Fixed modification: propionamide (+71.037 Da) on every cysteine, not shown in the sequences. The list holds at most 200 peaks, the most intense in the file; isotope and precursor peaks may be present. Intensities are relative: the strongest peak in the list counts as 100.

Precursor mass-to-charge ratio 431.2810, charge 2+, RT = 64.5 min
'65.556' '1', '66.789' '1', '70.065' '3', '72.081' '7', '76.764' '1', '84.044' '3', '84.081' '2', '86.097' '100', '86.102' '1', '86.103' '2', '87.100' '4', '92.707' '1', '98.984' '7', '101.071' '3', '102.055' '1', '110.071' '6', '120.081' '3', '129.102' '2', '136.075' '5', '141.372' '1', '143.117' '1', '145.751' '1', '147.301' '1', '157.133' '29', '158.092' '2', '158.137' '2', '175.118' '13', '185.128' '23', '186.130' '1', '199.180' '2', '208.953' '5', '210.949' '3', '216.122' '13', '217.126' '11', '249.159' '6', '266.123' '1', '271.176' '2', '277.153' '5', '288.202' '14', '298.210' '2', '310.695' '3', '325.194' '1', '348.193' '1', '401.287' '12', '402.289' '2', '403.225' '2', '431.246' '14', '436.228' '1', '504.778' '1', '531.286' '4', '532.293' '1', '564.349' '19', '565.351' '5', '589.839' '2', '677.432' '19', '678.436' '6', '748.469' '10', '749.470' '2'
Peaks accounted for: 175.118 y1+, 288.202 y2+, 401.287 y3+, 564.349 y4+, 677.432 y5+, 748.469 y6+, 185.128 b2+, 298.210 b3+, 158.092 y1-NH3+, 271.176 y2-NH3+, 157.133 a2+, 249.159 internal LY-CO, 277.153 internal LY, 348.193 internal ALY, 86.097 imm(L/I), 136.075 imm(Y), 87.100 imm(L/I) iso1, 158.137 a2+ iso1, 186.130 b2+ iso1, 402.289 y3+ iso1, 565.351 y4+ iso1, 678.436 y5+ iso1, 749.470 y6+ iso1
Assignment: LALYILR (0.99)
Modifications: none; Elemental formula: C42H72N10O9; Monoisotopic mass: 860.5484 Da; Precursor error: -1.1 ppm; Share of listed intensity explained: 71%; Taxon: Bos taurus; Precursor neutral mass: 860.547 Da; Residues whose order the peaks leave open: none

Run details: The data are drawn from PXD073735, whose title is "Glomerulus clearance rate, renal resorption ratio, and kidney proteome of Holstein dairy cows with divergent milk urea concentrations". The sample under study is from Bos taurus. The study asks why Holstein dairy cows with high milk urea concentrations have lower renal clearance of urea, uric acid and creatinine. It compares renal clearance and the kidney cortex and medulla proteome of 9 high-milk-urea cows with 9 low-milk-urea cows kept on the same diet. Recorded for this sample: strain: German Holstein; material: kidney cortex and medulla; medium: total mixed ration, 15% crude protein. Enzymatic digestion was performed using trypsin. Instrument used: Q Exactive HF.